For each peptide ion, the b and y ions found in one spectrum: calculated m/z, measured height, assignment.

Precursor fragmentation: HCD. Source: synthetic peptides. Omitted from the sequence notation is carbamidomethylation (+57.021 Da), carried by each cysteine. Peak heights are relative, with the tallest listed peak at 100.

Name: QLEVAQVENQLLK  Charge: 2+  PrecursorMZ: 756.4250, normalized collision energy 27
147.113 : 12 <y1>, 242.150 : 36 <b2>, 260.197 : 12 <y2>, 371.193 : 41 <b3>, 373.281 : 7 <y3>, 470.261 : 14 <b4>, 486.280 : 3 <y8++>, 501.340 : 5 <y4>
521.798 : 4 <y9++>, 541.298 : 10 <b5>, 571.332 : 3 <y10++>, 615.382 : 16 <y5>, 635.854 : 2 <y11++>, 669.357 : 6 <b6>, 744.425 : 46 <y6>, 768.425 : 5 <b7>
843.493 : 53 <y7>, 897.468 : 2 <b8>, 971.552 : 53 <y8>, 1011.511 : 2 <b9>, 1042.589 : 100 <y9>, 1139.569 : 2 <b10>, 1141.658 : 35 <y10>, 1252.653 : 4 <b11>
1270.700 : 45 <y11>, 1383.784 : 3 <y12>

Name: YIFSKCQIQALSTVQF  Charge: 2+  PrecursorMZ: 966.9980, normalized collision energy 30
166.086 : 18 <y1>, 277.155 : 81 <b2>, 294.145 : 100 <y2>, 393.213 : 14 <y3>, 424.223 : 25 <b3>, 494.261 : 6 <y4>, 511.255 : 13 <b4>, 520.765 : 6 <b8++>
581.293 : 12 <y5>, 584.795 : 38 <b9++>, 620.313 : 73 <b10++>, 639.350 : 13 <b5>, 676.855 : 15 <b11++>, 720.371 : 5 <b12++>, 799.381 : 19 <b6>, 927.439 : 28 <b7>
1040.523 : 45 <b8>, 1168.582 : 19 <b9>, 1239.619 : 33 <b10>, 1352.703 : 17 <b11>, 1439.735 : 4 <b12>

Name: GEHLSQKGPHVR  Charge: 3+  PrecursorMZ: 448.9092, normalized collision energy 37
175.119 : 36 <y1>, 187.071 : 5 <b2>, 206.127 : 16 <y3++>, 254.653 : 20 <y4++>, 274.187 : 19 <y2>, 283.164 : 13 <y5++>, 324.130 : 49 <b3>, 347.211 : 10 <y6++>
411.241 : 32 <y7++>, 411.246 : 32 <y3>, 419.214 : 1 <b8++>, 437.214 : 11 <b4>, 454.757 : 19 <y8++>, 508.299 : 57 <y4>, 511.299 : 10 <y9++>, 524.246 : 5 <b5>
565.320 : 100 <y5>, 579.828 : 3 <y10++>, 652.305 : 2 <b6>, 693.415 : 30 <y6>, 821.474 : 4 <y7>, 908.506 : 13 <y8>, 1021.590 : 3 <y9>

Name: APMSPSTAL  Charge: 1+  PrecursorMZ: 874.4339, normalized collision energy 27
169.097 : 3 <b2>, 203.139 : 1 <y2>, 300.138 : 2 <b3>, 304.187 : 3 <y3>, 387.170 : 20 <b4>, 391.219 : 2 <y4>, 484.222 : 5 <b5>, 488.271 : 100 <y5>
571.254 : 11 <b6>, 575.304 : 30 <y6>, 672.302 : 22 <b7>, 706.344 : 3 <y7>, 743.339 : 41 <b8>, 803.397 : 14 <y8>

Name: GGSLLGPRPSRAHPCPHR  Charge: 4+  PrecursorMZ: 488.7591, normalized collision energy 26
115.050 : 9 <b2>, 175.119 : 10 <y1>, 202.082 : 7 <b3>, 333.661 : 45 <y5++>, 409.231 : 12 <y3>, 489.921 : 8 <y12+++>, 508.929 : 78 <y13+++>, 546.623 : 100 <y14+++>
584.318 : 48 <y15+++>, 607.802 : 4 <y10++>, 613.329 : 100 <y16+++>, 643.857 : 33 <b13++>

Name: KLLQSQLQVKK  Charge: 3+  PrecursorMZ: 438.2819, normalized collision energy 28
147.113 : 40 <y1>, 242.186 : 9 <b2>, 251.671 : 6 <y4++>, 275.208 : 43 <y2>, 285.684 : 7 <b5++>, 308.213 : 17 <y5++>, 355.270 : 31 <b3>, 374.276 : 50 <y3>
406.255 : 3 <b7++>, 415.758 : 12 <y7++>, 479.788 : 15 <y8++>, 483.329 : 26 <b4>, 502.335 : 69 <y4>, 536.330 : 62 <y9++>, 570.361 : 30 <b5>, 583.866 : 4 <b10++>
592.872 : 64 <y10++>, 615.419 : 100 <y5>, 698.420 : 53 <b6>, 743.477 : 16 <y6>, 811.504 : 16 <b7>, 830.509 : 48 <y7>, 939.562 : 5 <b8>, 958.568 : 24 <y8>
1038.631 : 4 <b9>

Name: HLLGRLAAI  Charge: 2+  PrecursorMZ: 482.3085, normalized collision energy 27
132.102 : 3 <y1>, 203.139 : 2 <y2>, 251.150 : 52 <b2>, 274.176 : 1 <y3>, 289.182 : 1 <b5++>, 345.724 : 1 <b6++>, 364.234 : 4 <b3>, 381.243 : 7 <b7++>
413.779 : 1 <y8++>, 416.761 : 12 <b8++>, 600.383 : 19 <y6>, 713.467 : 100 <y7>, 761.478 : 2 <b7>, 826.551 : 42 <y8>, 832.515 : 3 <b8>

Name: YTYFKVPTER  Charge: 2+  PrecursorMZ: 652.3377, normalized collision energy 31
175.119 : 17 <y1>, 265.118 : 32 <b2>, 365.216 : 7 <y6++>, 405.209 : 1 <y3>, 428.182 : 13 <b3>, 438.751 : 12 <y7++>, 502.262 : 100 <y4>, 520.282 : 43 <y8++>
570.806 : 33 <y9++>, 575.250 : 6 <b4>, 601.330 : 76 <y5>, 703.345 : 3 <b5>, 729.425 : 83 <y6>, 802.413 : 13 <b6>, 876.494 : 74 <y7>, 1039.557 : 47 <y8>
1140.605 : 7 <y9>

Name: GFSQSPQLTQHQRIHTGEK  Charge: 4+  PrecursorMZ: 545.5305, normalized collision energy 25
147.113 : 1 <y1>, 205.097 : 27 <b2>, 292.129 : 5 <b3>, 445.569 : 1 <y11+++>, 553.297 : 4 <y9++>, 558.301 : 50 <y14+++>, 587.311 : 73 <y15+++>, 616.315 : 16 <b16+++>
617.326 : 6 <y10++>, 629.998 : 11 <y16+++>, 659.008 : 100 <y17+++>, 667.850 : 10 <y11++>, 724.392 : 9 <y12++>, 788.421 : 5 <y13++>, 836.948 : 41 <y14++>, 880.464 : 34 <y15++>

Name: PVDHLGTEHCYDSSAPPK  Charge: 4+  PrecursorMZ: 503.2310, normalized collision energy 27
147.113 : 11 <y1>, 171.113 : 16 <y3++>, 197.128 : 5 <b2>, 206.631 : 5 <y4++>, 225.111 : 9 <b4++>, 244.166 : 32 <y2>, 281.653 : 15 <b5++>, 310.164 : 6 <b6++>
312.155 : 5 <b3>, 329.495 : 10 <b9+++>, 341.218 : 100 <y3>, 382.838 : 21 <b10+++>, 412.255 : 20 <y4>, 437.193 : 9 <b11+++>, 449.214 : 48 <b4>, 475.535 : 61 <b12+++>
493.738 : 35 <b9++>, 504.546 : 13 <b13+++>, 512.724 : 14 <y9++>, 521.237 : 12 <y14+++>, 573.753 : 12 <b10++>, 586.320 : 27 <y6>, 605.265 : 17 <y16+++>, 638.288 : 40 <y17+++>
655.285 : 9 <b11++>, 696.298 : 7 <y12++>, 701.346 : 37 <y7>, 712.799 : 23 <b12++>, 724.809 : 69 <y13++>, 756.315 : 20 <b13++>, 781.351 : 12 <y14++>, 799.831 : 28 <b14++>
835.349 : 16 <b15++>, 849.410 : 9 <b8>, 864.410 : 18 <y8>

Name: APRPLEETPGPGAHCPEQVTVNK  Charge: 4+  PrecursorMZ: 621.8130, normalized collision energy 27
147.113 : 2 <y1>, 261.156 : 6 <y2>, 325.198 : 3 <b3>, 332.692 : 6 <b6++>, 360.224 : 2 <y3>, 397.214 : 14 <b7++>, 447.738 : 24 <b8++>, 457.751 : 4 <y8++>
461.272 : 5 <y4>, 479.570 : 8 <y13+++>, 524.775 : 3 <b10++>, 530.928 : 78 <y15+++>, 535.335 : 5 <b5>, 537.766 : 3 <y9++>, 560.340 : 2 <y5>, 564.611 : 8 <y16+++>
606.296 : 4 <y10++>, 664.378 : 13 <b6>, 670.325 : 2 <y12++>, 688.399 : 2 <y6>, 718.851 : 27 <y13++>, 747.362 : 24 <y14++>, 793.420 : 29 <b7>, 795.888 : 100 <y15++>
846.412 : 9 <y16++>, 894.468 : 38 <b8>, 914.494 : 8 <y8>, 1074.525 : 2 <y9>

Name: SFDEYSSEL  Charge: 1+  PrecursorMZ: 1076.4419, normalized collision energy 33
235.108 : 43 <b2>, 261.145 : 4 <y2>, 348.177 : 4 <y3>, 350.135 : 100 <b3>, 479.177 : 36 <b4>, 642.241 : 6 <b5>

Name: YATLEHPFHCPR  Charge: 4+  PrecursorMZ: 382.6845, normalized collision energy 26
175.119 : 9 <y1>, 216.605 : 2 <y3++>, 235.108 : 8 <b2>, 272.172 : 20 <y2>, 285.134 : 14 <y4++>, 358.668 : 5 <y5++>, 360.500 : 1 <y8+++>, 398.194 : 12 <y9+++>
407.195 : 47 <y6++>, 431.877 : 13 <y10+++>, 432.202 : 36 <y3>, 475.724 : 36 <y7++>, 540.246 : 34 <y8++>, 569.261 : 27 <y4>, 596.788 : 59 <y9++>, 647.311 : 33 <y10++>
716.330 : 13 <y5>, 813.382 : 100 <y6>, 950.441 : 2 <y7>

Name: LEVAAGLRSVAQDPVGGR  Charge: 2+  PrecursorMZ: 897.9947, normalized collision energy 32
175.119 : 8 <y1>, 232.140 : 1 <y2>, 243.134 : 7 <b2>, 289.162 : 2 <y3>, 342.202 : 2 <b3>, 413.239 : 1 <b4>, 484.277 : 1 <b5>, 485.283 : 100 <y5>
598.343 : 5 <b12++>, 600.310 : 2 <y6>, 776.931 : 7 <y16++>, 799.406 : 2 <y8>, 810.483 : 2 <b8>, 985.506 : 3 <y10>, 996.584 : 1 <b10>, 1310.706 : 59 <b13>
1311.713 : 38 <y13>, 1506.828 : 2 <b15>, 1620.870 : 1 <b17>